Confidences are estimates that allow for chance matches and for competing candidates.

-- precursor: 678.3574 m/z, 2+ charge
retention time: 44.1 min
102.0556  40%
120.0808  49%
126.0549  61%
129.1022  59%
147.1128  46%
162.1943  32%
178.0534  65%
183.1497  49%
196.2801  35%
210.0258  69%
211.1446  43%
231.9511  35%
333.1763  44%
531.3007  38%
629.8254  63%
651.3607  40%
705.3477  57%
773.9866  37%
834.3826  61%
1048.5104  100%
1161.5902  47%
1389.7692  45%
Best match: PPLTLEGDSLGEK
Confidence: very strong
Mods: none
Mass error: +1.6 ppm
Share of listed intensity explained: 58%
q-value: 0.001
Stretches of unproven order: T4-L5, G7-L10, G11-E12
Fragment annotation: 1048.5104 y10, 629.8254 y12++, 834.3826 y8, 129.1022 y1-H2O, 705.3477 y7, 183.1497 int PL-CO, 1161.5902 y11, 147.1128 y1, 333.1763 y3, 211.1446 int PL, 651.3607 b6, 102.0556 imm E

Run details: The proteins had been digested by trypsin. Setup: Q Exactive, HCD.